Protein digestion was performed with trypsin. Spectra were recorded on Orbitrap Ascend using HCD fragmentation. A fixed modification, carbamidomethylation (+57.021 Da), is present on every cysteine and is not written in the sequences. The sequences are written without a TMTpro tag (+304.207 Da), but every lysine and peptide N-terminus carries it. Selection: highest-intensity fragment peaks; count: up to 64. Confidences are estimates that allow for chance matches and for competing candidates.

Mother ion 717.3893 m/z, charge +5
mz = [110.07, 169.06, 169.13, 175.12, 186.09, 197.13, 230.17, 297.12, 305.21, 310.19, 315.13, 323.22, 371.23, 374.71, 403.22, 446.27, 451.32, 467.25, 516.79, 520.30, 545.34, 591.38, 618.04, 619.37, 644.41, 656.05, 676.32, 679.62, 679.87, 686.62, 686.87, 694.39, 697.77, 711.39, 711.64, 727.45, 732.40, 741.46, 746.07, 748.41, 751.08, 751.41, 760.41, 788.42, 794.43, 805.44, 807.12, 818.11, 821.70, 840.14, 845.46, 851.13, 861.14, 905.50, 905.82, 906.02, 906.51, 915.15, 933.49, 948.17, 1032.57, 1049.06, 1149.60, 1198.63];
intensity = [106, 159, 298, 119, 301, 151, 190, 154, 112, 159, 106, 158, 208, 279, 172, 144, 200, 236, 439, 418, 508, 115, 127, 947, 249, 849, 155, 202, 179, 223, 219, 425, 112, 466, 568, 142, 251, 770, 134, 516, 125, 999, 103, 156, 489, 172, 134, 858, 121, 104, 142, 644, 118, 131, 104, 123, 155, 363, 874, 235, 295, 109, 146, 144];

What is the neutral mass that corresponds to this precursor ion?
By the relation M = (m/z − 1.00728) × 5, M is 3581.910 Da.

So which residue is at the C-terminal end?
Lysine, K.

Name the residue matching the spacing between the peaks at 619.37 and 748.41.
The separation is 129.04, consistent with glutamate (E) at residue mass 129.04.

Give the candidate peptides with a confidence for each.
ASGVEGQVVAEGNDGGGGAGRPSLGSEKK
Assignment confidence: confident, 99%

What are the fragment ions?
451.32 (y1 +K) | 727.45 (y8^2+) | 618.04 (y13^3+) | 656.05 (y15^3+ +GG) | 694.39 (y16^3+ +D) | 732.40 (y17^3+ +N) | 751.41 (y18^3+ +G) | 794.43 (y19^3+ +E) | 818.11 (y20^3+ +A) | 851.13 (y21^3+ +V) | 520.30 (b3 +ASG) | 619.37 (b4 +V) | 748.41 (b5 +E) | 805.44 (b6 +G) | 933.49 (b7 +Q) | 1032.57 (b8 +V) | 591.38 (a4) | 905.50 (a7) | 186.09 (int GQ) | 297.12 (int EGQ-18) | 315.13 (int EGQ) | 305.21 (whole tag)

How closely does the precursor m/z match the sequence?
The calculated value is m/z 717.3917, and the resulting error is -3.3 ppm.

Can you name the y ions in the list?
y1, y8, y13, y15, y16, y17, y18, y19, y20 and y21.